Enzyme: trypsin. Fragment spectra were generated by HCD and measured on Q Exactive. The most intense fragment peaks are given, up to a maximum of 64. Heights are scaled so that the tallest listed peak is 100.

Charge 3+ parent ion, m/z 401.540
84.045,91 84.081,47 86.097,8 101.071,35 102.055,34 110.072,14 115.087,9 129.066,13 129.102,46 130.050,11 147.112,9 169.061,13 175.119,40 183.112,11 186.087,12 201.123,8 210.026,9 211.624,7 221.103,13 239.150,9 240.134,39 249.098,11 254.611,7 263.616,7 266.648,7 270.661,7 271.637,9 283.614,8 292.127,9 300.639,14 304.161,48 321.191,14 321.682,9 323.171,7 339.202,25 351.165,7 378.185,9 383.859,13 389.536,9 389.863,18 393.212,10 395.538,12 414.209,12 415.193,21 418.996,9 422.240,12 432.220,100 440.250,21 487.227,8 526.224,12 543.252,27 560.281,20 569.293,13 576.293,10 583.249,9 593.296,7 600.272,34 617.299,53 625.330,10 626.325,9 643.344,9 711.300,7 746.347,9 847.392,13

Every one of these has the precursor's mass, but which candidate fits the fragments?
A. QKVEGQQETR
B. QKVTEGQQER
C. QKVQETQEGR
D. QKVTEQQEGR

Selected: B, QKVTEGQQER. The b and y ions that match come to 2 for A, 8 for B, 2 for C and 4 for D.

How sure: near certain, 99%
Annotation: E-H2O immonium 84.045, K-NH3 immonium 84.081, a1 101.071, E immonium 102.055, y1 175.119, internal VT-H2O 183.112, internal GQ 186.087, internal VT 201.123, b2-H2O 239.150, b2-NH3 240.134, y4-H2O²⁺ 271.637, y5-NH3²⁺ 300.639, y2 304.161, b3-NH3 339.202, precursor-H2O³⁺ 395.538, y3-H2O 414.209, y3-NH3 415.193, y3 432.220, b4-NH3 440.250, y4-NH3 543.252, y4 560.281, b5-NH3 569.293, y5-NH3 600.272, y5 617.299, b6-H2O 625.330, b6 643.344, y6 746.347, y7 847.392